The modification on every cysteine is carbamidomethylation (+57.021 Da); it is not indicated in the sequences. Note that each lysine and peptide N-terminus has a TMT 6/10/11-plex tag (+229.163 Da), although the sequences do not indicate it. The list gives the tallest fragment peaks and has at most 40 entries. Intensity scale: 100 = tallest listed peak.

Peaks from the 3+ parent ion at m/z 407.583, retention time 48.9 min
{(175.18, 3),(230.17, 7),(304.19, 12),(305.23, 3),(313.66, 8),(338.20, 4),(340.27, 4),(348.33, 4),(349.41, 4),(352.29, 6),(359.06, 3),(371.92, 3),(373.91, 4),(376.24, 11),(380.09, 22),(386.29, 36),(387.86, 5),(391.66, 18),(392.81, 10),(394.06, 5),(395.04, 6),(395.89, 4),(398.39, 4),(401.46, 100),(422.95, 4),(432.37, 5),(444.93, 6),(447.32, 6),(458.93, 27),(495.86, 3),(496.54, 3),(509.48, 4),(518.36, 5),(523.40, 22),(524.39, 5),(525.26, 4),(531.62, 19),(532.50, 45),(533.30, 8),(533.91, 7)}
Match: RTSEAAK [0.90]
Modified residues: only the fixed ones
Molecular formula: C46[13C]8H95N13[15N]2O16
Calculated mass: 1219.7290 Da
Matched intensity: 35%
Cleavages seen: 4 of 6
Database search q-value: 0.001
Order not shown by the fragments: T2-E4
Interpreted peaks: p-H2O+++ at 401.46; b1 at 386.29; y1 at 376.24; y2 at 447.32; y3 at 518.36

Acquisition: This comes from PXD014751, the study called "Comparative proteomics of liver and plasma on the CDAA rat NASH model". Source organism: Rattus norvegicus. Recorded for this sample: strain: Han Wistar (RjHan:WI); time: 12 weeks on diet; diet: CDAA and CSAA animals mixed in one TMT plex. Enzymatic digestion was performed using trypsin. Acquired on Orbitrap Fusion Lumos with CID. Low-resolution MS/MS; allow 0.5 m/z on fragment masses.